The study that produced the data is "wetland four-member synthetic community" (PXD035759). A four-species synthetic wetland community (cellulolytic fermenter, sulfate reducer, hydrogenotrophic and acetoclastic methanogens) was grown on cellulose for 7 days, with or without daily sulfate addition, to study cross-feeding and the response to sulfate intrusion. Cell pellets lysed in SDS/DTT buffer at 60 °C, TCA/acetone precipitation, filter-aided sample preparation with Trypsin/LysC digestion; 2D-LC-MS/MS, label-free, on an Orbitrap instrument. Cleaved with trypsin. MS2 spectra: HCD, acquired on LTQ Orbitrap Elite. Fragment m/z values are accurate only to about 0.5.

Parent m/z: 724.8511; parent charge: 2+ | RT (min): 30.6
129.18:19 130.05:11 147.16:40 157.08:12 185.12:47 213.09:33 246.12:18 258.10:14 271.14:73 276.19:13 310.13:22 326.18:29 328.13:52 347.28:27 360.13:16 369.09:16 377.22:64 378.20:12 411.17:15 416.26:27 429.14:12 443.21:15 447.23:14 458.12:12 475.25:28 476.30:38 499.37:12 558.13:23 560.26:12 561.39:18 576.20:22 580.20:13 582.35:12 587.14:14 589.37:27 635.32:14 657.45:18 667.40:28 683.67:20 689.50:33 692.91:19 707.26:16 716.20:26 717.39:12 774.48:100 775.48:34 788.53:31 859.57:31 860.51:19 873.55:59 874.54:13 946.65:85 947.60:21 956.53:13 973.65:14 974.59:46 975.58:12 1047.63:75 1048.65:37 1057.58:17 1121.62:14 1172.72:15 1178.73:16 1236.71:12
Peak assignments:
  147.16 y1
  276.19 y2
  377.22 y3
  476.30 y4
  589.37 y5
  774.48 y7
  873.55 y8
  974.59 y9
  1121.62 y10
  561.39 y10^2+
  1236.71 y11
  667.40 y12^2+
  213.09 b2
  328.13 b3
  475.25 b4
  576.20 b5
  129.18 y1-18
  310.13 b3-18
  558.13 b5-18
  185.12 a2
  447.23 a4
  956.53 y9-18 or b9-17
  378.20 y3 isotope
  775.48 y7 isotope
  874.54 y8 isotope
  975.58 y9 isotope
First choice: DPDM(+15.99)TVGQLVTEK (high)
Modified residues: oxidation on M4
Calculated mass: 1447.6865 Da
Matched intensity: 48%
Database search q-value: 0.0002
Source protein: Elongation factor Ts (tsf, B8I6D3)
Protein positions: 164-176
Stretches of unproven order: G7-Q8